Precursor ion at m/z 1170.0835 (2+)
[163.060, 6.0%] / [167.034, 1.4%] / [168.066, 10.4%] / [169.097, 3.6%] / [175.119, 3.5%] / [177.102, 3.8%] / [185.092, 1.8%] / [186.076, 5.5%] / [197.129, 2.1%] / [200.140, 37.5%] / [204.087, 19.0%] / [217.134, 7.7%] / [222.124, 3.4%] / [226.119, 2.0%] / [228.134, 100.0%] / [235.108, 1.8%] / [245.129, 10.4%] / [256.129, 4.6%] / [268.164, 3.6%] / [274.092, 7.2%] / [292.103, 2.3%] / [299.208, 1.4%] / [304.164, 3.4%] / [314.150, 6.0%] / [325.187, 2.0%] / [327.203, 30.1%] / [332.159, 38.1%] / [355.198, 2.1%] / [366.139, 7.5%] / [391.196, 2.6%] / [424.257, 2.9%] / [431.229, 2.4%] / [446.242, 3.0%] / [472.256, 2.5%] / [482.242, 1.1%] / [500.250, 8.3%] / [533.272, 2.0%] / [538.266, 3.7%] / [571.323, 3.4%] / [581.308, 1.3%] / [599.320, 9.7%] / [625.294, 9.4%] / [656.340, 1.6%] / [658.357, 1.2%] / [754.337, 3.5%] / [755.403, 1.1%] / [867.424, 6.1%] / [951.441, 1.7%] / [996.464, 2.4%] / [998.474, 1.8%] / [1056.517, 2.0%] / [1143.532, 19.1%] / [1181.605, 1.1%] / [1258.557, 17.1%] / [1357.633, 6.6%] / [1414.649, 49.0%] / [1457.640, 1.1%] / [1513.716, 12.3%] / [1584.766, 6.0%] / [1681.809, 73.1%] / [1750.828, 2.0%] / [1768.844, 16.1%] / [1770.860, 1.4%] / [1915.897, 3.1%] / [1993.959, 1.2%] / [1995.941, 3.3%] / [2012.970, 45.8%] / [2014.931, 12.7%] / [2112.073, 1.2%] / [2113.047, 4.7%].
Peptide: [Carbamidomethyl]-VAVPFSPAVGVDFELESFSER
Estimated probability: 70%
Other possibilities: none
Measured neutral mass: 2338.152 Da
Assigned peaks: 175.119 y1, 304.164 y2, 391.196 y3, 538.266 y4, 625.294 y5, 754.337 y6, 867.424 y7, 996.464 y8, 1143.532 y9, 1258.557 y10, 1357.633 y11, 1414.649 y12, 1513.716 y13, 1584.766 y14, 1681.809 y15, 1768.844 y16, 1915.897 y17, 2012.970 y18, 1056.517 y19^2, 228.134 b2, 327.203 b3, 424.257 b4, 571.323 b5, 658.357 b6, 755.403 b7, 1750.828 y16-H2O, 1995.941 y18-NH3, 998.474 y18-NH3^2, 200.140 a2, 299.208 a3, 169.097 int PA, 185.092 int SP, 197.129 int VP, 217.134 int PF-CO, 235.108 int FS, 245.129 int PF, 256.129 int SPA, 268.164 int AVP, 314.150 int PFS-H2O, 325.187 int PAVG, 332.159 int PFS, 355.198 int SPAV, 431.229 int VPFS, 500.250 int PFSPA, 599.320 int PFSPAV

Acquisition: The sample was prepared from Mus musculus. Islets (~100 per mouse) lysed in RIPA, ethanol-precipitated, reduced/alkylated (TCEP/CAA), trypsin digested; nanoLC on 50 cm C18 column, 180 min gradient, Q Exactive Plus, top-10 data-dependent HCD, triplicate injections. The sample: strain: NOD; material: pancreatic islets. Proteins were cut into peptides with trypsin. The software merged each recognised isotope cluster into one peak at charge 1.